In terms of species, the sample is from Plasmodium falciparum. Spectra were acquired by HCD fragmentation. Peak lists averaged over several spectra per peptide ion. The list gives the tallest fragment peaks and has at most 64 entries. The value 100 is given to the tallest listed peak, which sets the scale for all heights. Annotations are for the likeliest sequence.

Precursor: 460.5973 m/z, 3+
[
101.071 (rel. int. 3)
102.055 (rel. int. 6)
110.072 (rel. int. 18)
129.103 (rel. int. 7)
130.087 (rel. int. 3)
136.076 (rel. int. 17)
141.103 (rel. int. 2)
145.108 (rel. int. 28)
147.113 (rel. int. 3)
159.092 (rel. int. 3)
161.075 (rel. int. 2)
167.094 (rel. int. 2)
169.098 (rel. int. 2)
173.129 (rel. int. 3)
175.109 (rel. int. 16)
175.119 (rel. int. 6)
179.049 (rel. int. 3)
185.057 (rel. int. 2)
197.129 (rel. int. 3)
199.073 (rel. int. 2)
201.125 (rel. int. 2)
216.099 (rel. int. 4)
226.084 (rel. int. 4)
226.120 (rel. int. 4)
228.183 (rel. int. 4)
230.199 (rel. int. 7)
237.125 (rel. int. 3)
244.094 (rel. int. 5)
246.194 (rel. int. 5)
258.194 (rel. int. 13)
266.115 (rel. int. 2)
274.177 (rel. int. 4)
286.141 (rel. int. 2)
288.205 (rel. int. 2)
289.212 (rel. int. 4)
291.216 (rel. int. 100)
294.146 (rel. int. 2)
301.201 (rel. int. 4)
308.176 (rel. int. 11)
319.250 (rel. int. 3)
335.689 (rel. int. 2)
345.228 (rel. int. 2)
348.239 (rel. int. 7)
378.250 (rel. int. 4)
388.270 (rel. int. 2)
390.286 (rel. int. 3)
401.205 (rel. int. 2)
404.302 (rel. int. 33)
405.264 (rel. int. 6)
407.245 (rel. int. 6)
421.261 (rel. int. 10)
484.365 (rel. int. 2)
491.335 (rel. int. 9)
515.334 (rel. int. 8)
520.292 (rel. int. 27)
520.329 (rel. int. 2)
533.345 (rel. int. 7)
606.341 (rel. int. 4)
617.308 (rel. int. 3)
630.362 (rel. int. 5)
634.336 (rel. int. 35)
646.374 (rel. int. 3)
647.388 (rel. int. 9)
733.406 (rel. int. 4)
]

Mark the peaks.
291.216 → y1+ +K(itraq4)
404.302 → y2+ +I
533.345 → y3+ +E
647.388 → y4+ +N
258.194 → b1+ +(itraq4)-I
405.264 → b2+ +F
520.292 → b3+ +D
634.336 → b4+ +N
733.406 → b5+ +V
515.334 → y3-H2O+
630.362 → y4-NH3+
617.308 → b4-NH3+
230.199 → a1+
606.341 → a4+
216.099 → int NE-CO
226.084 → int NE-H2O
244.094 → int NE
102.055 → imm(E)
145.108 → tag ion

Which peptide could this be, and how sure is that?
1. (itraq4)-IFDNVNEIK(itraq4) [99%]

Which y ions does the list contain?
y1, y2, y3 and y4.

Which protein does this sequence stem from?
Dipeptidyl aminopeptidase 1 (DPAP1, Q8IIJ9), residues 208 to 216.

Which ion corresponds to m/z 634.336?
m/z 634.336, ion b4+, the first 4 residues (IFDN), charge 1+.

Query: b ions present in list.
b1, b2, b3, b4 and b5.